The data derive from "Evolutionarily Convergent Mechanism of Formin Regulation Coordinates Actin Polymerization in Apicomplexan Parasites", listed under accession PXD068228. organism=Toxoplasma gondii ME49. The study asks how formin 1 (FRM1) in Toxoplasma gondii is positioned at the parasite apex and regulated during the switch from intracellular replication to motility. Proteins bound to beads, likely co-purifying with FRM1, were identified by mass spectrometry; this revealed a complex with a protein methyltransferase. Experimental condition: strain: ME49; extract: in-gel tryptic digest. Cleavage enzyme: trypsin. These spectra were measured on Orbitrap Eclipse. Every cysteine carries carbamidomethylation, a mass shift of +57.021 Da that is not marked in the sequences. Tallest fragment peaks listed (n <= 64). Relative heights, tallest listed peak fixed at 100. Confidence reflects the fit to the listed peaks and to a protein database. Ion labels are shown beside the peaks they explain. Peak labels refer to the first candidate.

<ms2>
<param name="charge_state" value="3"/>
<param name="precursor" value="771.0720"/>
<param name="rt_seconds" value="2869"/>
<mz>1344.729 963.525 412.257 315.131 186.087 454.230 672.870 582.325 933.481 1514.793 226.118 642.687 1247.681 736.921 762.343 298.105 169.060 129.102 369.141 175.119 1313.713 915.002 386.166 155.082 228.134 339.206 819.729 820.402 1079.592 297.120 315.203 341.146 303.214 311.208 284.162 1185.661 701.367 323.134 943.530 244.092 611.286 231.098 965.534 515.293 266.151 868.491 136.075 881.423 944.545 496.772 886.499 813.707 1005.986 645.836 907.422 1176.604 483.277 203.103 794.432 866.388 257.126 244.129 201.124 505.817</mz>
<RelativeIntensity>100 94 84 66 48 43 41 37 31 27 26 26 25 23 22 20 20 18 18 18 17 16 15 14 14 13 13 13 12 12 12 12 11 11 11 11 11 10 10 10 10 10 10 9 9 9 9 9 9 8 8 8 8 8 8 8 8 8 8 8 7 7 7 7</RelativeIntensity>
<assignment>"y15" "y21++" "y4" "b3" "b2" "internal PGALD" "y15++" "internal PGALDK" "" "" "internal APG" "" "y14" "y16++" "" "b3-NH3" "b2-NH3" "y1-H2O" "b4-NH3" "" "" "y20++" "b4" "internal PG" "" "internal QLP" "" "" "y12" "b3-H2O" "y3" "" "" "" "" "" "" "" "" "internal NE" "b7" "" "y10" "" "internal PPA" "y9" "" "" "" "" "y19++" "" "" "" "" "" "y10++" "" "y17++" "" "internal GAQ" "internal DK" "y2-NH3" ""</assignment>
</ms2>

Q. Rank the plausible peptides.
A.
1. ANEAPGALDKPPAGGPSGAQLPPAK - very strong, 99%

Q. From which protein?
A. Uncharacterized protein (TGME49_264430, S8G7X1), residues 2141 to 2165; it is shared, with other genes numbering 1.

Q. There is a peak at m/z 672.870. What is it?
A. The peak at m/z 672.870 comes from y15++, that is, the last 15 residues (PPAGGPSGAQLPPAK), charge 2+.

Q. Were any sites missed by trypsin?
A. Count: 0.